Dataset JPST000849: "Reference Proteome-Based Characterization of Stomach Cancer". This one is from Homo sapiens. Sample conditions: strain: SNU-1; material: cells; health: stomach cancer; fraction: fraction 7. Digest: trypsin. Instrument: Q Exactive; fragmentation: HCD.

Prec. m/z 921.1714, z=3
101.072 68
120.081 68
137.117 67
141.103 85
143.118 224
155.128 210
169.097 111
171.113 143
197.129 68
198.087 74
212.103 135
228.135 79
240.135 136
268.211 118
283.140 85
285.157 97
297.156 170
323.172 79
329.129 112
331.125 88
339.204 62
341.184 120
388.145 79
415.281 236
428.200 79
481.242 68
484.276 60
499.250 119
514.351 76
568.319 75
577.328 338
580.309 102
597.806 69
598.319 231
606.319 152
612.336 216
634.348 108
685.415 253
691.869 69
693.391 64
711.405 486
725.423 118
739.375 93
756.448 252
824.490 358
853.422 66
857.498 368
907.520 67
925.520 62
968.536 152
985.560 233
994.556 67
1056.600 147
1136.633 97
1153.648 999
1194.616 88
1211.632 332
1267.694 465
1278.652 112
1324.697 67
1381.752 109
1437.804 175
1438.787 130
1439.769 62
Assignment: VPAATSAIITNDGIGINPAQTAGNVFLK(+8) (99%)
Molecular formula: C116[13C]6H201N31[15N]2O39
Error: +0.8 ppm
Cleavages seen: 19 of 27
Taxon: Homo sapiens
Precursor neutral mass: 2760.492 Da
Order taken from the database: V1-P2, T5-A7, T10-G13, G23-N24
Fragment annotation:
101.072 68 Q immonium
120.081 68 F immonium
137.117 67 y1-18
141.103 85 int(PA-28)
143.118 224 int(GI-28)
155.128 210 y1
169.097 111 int(PA)
171.113 143 int(GI)
197.129 68 b2
198.087 74 n/a
212.103 135 int(NP)
228.135 79 int(IN)
240.135 136 int(PAA)
268.211 118 y2
283.140 85 int(NPA)
285.157 97 int(GIN)
297.156 170 int(PAQ)
323.172 79 n/a
329.129 112 n/a
331.125 88 int(TND)
339.204 62 b4
341.184 120 int(PAAT)
388.145 79 int(TNDG)
415.281 236 y3
428.200 79 n/a
481.242 68 n/a
484.276 60 y9-18^2
499.250 119 int(PAATSA)
514.351 76 y4
568.319 75 y11-18^2
577.328 338 y11^2
580.309 102 b7-18
597.806 69 n/a
598.319 231 b7
606.319 152 n/a
612.336 216 n/a
634.348 108 y12^2
685.415 253 y6
691.869 69 n/a
693.391 64 b8-18
711.405 486 b8
725.423 118 n/a
739.375 93 n/a
756.448 252 y7
824.490 358 b9
853.422 66 n/a
857.498 368 y8
907.520 67 b10-18
925.520 62 n/a
968.536 152 y9-17
985.560 233 y9
994.556 67 n/a
1056.600 147 y10
1136.633 97 y11-17
1153.648 999 y11
1194.616 88 b13-17
1211.632 332 b13
1267.694 465 y12
1278.652 112 n/a
1324.697 67 n/a
1381.752 109 b15
1437.804 175 y14
1438.787 130 n/a
1439.769 62 n/a